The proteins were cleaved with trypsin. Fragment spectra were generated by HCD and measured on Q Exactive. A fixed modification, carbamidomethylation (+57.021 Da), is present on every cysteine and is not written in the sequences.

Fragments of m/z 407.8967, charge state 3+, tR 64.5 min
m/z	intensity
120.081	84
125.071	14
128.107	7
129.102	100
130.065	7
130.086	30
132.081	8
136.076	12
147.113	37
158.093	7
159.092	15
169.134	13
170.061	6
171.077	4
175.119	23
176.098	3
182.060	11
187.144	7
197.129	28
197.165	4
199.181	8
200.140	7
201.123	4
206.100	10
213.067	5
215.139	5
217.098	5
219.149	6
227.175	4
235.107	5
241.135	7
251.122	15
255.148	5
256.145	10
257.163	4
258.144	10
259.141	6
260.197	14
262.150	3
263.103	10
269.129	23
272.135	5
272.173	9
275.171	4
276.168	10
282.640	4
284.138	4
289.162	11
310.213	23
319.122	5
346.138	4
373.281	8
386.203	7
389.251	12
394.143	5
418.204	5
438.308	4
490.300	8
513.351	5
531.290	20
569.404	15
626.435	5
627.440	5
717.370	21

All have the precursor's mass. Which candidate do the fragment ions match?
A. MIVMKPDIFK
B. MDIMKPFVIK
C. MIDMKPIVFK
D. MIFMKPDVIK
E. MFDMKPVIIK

Which one? E, MFDMKPVIIK.

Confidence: confident
Marked peaks:
120.081 → immonium F
129.102 → y1-H2O
130.086 → y1-NH3
147.113 → y1
187.144 → y3 2+
251.122 → a2
260.197 → y2
310.213 → int PVI
373.281 → y3
394.143 → b3
438.308 → int KPVI
569.404 → y5